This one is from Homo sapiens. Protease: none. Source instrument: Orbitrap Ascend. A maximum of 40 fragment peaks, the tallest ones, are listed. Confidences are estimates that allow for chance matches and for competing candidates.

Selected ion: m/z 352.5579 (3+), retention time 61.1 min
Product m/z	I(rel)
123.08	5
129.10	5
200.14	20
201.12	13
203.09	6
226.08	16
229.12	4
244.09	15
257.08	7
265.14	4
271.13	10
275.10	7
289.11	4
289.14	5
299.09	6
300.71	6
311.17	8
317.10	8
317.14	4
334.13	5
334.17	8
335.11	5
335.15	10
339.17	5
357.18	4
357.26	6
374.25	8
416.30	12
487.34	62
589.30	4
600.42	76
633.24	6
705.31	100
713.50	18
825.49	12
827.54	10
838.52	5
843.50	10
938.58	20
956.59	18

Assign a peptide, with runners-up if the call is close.
VENILAKRL, 0.99

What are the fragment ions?
y5 = 600.42 | y4 = 487.34 | y8-18 = 938.58 | y3-17^2 = 200.14 | y6 = 713.50 | y8 = 956.59 | internal-EN-18 = 226.08 | internal-EN = 244.09 | a2 = 201.12 | y3 = 416.30 | y7 = 827.54 | y6^2 = 357.26 | y5^2 = 300.71 | internal-ENI-18 = 339.17 | internal-ENI = 357.18 | b2 = 229.12

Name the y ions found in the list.
y3, y4, y5, y6, y7 and y8.

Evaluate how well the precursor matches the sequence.
That is an error of +1.9 ppm, since the calculated m/z is 352.5572.